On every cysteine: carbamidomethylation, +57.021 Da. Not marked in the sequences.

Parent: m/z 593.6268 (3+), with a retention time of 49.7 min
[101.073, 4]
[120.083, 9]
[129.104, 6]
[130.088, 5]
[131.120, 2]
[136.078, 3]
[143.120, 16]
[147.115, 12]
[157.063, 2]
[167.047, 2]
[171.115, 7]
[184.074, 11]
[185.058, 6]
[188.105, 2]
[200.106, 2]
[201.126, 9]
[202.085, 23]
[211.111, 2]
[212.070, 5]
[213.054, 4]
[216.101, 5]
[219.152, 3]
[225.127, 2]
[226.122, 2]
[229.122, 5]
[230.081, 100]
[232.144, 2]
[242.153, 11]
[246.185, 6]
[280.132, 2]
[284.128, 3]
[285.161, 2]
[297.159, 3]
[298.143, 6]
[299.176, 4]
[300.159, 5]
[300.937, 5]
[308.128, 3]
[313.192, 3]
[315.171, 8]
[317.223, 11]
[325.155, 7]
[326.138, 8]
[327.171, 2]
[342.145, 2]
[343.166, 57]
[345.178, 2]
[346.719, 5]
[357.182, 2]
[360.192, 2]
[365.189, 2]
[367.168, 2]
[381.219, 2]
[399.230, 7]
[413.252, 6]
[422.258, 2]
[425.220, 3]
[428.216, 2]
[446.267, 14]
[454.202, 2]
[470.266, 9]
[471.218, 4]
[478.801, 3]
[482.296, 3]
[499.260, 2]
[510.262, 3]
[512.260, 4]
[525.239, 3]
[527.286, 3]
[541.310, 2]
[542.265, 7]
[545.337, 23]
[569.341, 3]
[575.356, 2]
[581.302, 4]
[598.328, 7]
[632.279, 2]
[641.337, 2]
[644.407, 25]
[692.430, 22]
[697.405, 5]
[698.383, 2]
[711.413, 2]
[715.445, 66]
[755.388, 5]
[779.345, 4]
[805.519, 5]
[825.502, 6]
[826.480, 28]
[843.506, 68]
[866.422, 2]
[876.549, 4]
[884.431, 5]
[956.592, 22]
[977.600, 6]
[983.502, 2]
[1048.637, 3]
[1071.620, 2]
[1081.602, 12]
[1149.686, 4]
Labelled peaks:
y(1): 147.12
immonium F: 120.08
b(5)^2: 325.16
y(1)-H2O: 129.10
y(1)-NH3: 130.09
y(7): 755.39
y(8): 884.43
y(4): 512.26
b(6)-NH3: 779.35
a(1): 101.07
immonium Y: 136.08
y(3): 365.19
y(8)-H2O: 866.42
y(9): 983.50
b(5)-NH3: 632.28
Likeliest peptide: QNDKYFVEGSVFSMK (0.90)
Precursor error: +13.5 ppm; Share of listed intensity explained: 9%
Probably co-isolated: NDIQAVVEAVK [z=2] - b(2) 230.08, y(2) 246.19, y(3) 317.22, b(3) 343.17, y(4) 446.27, b(5) 542.27, y(5) 545.34, b(6) 641.34, y(6) 644.41, y(7) 715.45, y(8) 843.51, y(9) 956.59, y(10) 1071.62

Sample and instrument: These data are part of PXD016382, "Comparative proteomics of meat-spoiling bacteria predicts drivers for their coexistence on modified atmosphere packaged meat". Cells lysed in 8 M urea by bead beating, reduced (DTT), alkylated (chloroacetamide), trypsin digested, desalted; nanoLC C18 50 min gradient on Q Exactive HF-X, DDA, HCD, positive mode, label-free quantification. Recorded for this sample: material: bacterial cells; medium: meat simulation medium; time: exponential growth phase. Protease used: trypsin. MS/MS on Q Exactive HF-X, fragmentation by HCD.